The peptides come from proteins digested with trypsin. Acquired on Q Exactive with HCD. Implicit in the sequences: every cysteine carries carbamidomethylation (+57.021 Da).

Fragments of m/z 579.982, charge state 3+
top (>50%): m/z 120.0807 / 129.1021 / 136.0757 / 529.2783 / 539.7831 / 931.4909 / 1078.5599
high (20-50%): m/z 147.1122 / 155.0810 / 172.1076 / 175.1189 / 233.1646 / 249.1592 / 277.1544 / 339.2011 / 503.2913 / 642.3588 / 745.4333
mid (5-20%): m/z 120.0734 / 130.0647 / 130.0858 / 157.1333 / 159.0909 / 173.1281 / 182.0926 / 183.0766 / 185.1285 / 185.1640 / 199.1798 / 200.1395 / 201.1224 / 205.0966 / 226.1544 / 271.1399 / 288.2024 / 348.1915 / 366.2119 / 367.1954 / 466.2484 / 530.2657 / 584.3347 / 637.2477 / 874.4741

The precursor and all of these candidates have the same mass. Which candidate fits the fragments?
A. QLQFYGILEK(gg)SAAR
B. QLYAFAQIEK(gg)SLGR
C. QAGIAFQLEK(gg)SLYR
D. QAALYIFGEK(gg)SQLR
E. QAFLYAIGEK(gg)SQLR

D
Count the b and y ions that match: 1 for A, 1 for B, 1 for C, 10 for D and 7 for E.

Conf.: 99%
Interpreted peaks:
imm(F)	120.0807
imm(Y)	136.0757
AL-CO internal	157.1333
a2	172.1076
y1	175.1189
b2-H2O	182.0926
b2-NH3	183.0766
AL internal	185.1285
FG internal	205.0966
LY-CO internal	249.1592
b3	271.1399
LY internal	277.1544
y2	288.2024
ALY internal	348.1915
b4-H2O	366.2119
b4-NH3	367.1954
y7(2+)	466.2484
y4	503.2913
b5-H2O	529.2783
b5-NH3	530.2657
y8(2+)	539.7831
b6-H2O	642.3588
y5	745.4333
y6	874.4741
y7	931.4909
y8	1078.5599